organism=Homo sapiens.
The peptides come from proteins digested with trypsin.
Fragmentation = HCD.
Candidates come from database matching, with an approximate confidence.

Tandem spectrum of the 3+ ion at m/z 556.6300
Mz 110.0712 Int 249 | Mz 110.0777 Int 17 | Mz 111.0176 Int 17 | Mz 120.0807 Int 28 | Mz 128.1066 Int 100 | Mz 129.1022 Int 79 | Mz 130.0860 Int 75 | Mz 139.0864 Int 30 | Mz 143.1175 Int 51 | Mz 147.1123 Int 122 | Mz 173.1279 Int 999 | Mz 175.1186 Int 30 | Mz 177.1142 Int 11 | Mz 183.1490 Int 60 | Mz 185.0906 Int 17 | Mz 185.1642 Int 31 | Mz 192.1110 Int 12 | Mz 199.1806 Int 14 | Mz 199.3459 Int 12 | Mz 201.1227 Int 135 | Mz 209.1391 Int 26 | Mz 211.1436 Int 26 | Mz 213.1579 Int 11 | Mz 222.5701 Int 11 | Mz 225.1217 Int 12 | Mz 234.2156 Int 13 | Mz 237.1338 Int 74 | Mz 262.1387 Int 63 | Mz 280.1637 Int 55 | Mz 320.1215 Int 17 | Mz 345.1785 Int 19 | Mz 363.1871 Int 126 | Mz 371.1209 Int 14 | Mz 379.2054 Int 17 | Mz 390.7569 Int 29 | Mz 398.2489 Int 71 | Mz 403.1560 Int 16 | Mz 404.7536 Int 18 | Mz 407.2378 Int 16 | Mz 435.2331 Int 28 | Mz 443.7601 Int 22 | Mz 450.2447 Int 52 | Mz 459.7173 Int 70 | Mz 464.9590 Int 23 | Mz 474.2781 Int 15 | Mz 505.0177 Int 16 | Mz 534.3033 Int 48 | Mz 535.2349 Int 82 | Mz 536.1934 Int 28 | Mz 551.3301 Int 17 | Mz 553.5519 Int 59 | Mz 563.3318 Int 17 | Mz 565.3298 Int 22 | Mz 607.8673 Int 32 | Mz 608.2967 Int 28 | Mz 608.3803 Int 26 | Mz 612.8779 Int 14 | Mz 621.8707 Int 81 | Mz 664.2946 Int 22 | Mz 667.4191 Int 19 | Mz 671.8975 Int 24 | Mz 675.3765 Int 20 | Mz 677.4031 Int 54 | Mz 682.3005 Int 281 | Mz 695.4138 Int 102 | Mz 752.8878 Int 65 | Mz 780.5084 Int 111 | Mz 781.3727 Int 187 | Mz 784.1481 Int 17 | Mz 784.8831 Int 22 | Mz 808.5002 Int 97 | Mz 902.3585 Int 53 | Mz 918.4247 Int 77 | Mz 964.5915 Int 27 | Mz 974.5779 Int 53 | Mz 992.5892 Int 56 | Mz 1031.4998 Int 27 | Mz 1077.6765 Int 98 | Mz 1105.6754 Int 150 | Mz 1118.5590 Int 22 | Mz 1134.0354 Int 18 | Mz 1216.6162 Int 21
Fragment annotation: 147.1123 (y1) | 262.1387 (y2) | 363.1871 (y3) | 535.2349 (y5) | 682.3005 (y6) | 781.3727 (y7) | 918.4247 (y8) | 459.7173 (y8²⁺) | 1031.4998 (y9) | 1118.5590 (y10) | 608.2967 (y11²⁺) | 129.1022 (y1-H2O) | 130.0860 (y1-NH3) | 345.1785 (y3-H2O) | 664.2946 (y6-H2O) | 320.1215 (internal FGD) | 435.2331 (internal PSLH) | 534.3033 (internal PSLHV) | 110.0712 (imm H) | 120.0807 (imm F)
First choice: [+42.0106]-PLSLPSLHVFGDTDK, probability 0.90
Mods: acetylation on the N-terminus; Formula: C76H118N18O24; Monoisotopic mass: 1666.8566 Da; Error: +6.9 ppm; Explained intensity: 33%; Species: Homo sapiens